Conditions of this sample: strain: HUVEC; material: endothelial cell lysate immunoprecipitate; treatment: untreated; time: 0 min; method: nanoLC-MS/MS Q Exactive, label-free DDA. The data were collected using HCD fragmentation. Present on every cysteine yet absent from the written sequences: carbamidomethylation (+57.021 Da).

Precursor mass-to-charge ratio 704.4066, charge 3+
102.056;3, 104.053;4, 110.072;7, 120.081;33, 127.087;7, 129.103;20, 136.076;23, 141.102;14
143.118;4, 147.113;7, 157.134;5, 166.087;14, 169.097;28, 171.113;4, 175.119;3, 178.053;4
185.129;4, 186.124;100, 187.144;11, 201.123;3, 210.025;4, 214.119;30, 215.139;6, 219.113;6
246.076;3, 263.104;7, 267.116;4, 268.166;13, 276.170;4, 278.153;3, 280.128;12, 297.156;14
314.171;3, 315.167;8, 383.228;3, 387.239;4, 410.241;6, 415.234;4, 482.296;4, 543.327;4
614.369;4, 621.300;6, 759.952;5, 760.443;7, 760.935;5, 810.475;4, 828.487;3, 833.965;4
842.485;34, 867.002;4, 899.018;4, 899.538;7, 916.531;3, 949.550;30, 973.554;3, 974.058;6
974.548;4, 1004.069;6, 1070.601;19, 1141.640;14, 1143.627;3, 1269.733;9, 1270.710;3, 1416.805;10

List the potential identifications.
NVTLPAVFKAPIRPDIVNF [near certain]

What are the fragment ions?
120.081 immonium F; 141.102 int PA-CO; 143.118 int AV-CO; 166.087 y1; 169.097 int PA; 171.113 int AV; 186.124 a2; 187.144 int TL-CO; 201.123 int VT; 214.119 b2; 215.139 int TL; 263.104 y2-NH3; 268.166 int PAV; 276.170 int FK; 280.128 y2; 297.156 b3-H2O; 315.167 b3; 383.228 int TLPA; 410.241 b4-H2O; 415.234 int PAVF; 543.327 int PAVFK; 614.369 int PAVFKA; 810.475 b15 2+; 833.965 y15-NH3 2+; 842.485 b8; 867.002 b16 2+; 899.018 y16 2+; 949.550 y17 2+; 973.554 y8; 1070.601 y9; 1141.640 y10; 1269.733 y11; 1416.805 y12

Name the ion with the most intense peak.
mz=186.124; ion=a2; description=the first 2 residues (NV), charge 1+, minus CO